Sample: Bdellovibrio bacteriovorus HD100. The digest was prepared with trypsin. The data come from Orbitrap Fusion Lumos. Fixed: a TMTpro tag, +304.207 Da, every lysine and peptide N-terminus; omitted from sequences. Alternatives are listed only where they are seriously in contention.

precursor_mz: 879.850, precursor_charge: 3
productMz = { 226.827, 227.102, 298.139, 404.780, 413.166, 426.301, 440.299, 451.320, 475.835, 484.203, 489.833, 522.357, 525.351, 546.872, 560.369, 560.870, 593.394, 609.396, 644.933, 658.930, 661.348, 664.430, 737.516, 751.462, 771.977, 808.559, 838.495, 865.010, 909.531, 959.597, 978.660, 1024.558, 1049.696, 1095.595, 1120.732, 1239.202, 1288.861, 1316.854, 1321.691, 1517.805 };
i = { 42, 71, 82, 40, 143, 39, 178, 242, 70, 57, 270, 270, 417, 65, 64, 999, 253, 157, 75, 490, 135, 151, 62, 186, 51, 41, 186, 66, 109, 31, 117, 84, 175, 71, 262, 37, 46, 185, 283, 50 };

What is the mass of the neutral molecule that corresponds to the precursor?
2636.528 Da, from (m/z − 1.00728) × 3.

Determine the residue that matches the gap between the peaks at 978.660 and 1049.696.
The step is 71.036; alanine (A) has residue mass 71.037 and matches it.

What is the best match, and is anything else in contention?
KAAVAAPVPEADASSAAAK
Posterior probability: 0.99

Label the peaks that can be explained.
451.32 [y1] | 522.36 [y2] | 593.39 [y3] | 664.43 [y4] | 751.46 [y5] | 838.50 [y6] | 909.53 [y7] | 1024.56 [y8] | 1095.60 [y9] | 1321.69 [y11] | 661.35 [y11^2] | 1517.81 [y13] | 737.52 [b1] | 808.56 [b2] | 404.78 [b2^2] | 440.30 [b3^2] | 978.66 [b4] | 489.83 [b4^2] | 1049.70 [b5] | 525.35 [b5^2] | 1120.73 [b6] | 560.87 [b6^2] | 609.40 [b7^2] | 1316.85 [b8] | 658.93 [b8^2] | 771.98 [b10^2] | 865.01 [b12^2] | 1288.86 [a8] | 227.10 [internal-PE] | 298.14 [internal-PEA] | 413.17 [internal-PEAD] | 484.20 [internal-PEADA]

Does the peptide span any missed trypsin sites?
1 missed: after K1.